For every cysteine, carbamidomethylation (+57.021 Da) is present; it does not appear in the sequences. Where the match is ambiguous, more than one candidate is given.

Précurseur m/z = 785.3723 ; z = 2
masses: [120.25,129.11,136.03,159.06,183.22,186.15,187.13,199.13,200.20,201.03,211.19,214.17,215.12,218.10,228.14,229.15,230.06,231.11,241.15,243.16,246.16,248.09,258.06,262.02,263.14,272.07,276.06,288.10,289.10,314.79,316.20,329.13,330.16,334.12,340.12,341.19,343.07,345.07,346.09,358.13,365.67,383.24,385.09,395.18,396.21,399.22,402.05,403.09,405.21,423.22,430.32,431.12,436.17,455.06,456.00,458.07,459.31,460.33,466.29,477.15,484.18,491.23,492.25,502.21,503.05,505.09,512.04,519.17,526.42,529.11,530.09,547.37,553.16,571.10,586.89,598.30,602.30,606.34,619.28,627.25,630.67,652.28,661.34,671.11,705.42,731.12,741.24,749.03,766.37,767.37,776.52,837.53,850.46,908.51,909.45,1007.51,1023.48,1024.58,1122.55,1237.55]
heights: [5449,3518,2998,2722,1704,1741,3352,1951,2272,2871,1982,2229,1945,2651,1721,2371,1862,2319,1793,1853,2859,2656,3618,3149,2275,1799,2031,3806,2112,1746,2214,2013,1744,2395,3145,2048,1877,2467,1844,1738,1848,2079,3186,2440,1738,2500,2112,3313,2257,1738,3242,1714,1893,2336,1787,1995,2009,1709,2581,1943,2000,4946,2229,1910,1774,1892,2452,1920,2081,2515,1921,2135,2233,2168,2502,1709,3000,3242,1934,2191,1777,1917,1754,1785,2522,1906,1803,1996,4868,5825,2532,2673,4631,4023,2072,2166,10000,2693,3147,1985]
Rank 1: EGFNVDAAFQCIAK
Match confidence: 0.99
Also possible: none close
PTMs: only the fixed ones
Elemental formula: C69H104N18O22S
Share of listed intensity explained: 28%
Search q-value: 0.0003
Protein's organism: Solanum lycopersicum
Peaks accounted for: 120.25 -> imm(F), 129.11 -> y1-18, 159.06 -> a2, 187.13 -> b2, 218.10 -> y2, 316.20 -> b3-18, 334.12 -> b3, 491.23 -> y4, 492.25 -> y4 M+1, 519.17 -> a5, 547.37 -> b5, 602.30 -> y5-17, 619.28 -> y5, 766.37 -> y6, 776.52 -> p-18(2+), 837.53 -> y7, 908.51 -> y8, 909.45 -> y8 M+1, 1023.48 -> y9, 1024.58 -> y9 M+1, 1122.55 -> y10

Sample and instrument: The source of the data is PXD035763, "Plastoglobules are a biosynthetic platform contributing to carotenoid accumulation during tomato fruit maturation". Species: Solanum lycopersicum. The sample: strain: Micro-Tom; material: fruit plastoglobules. The digestion used trypsin. Analysis was carried out on Orbitrap Exploris 480. Fragment m/z values are accurate only to about 0.5.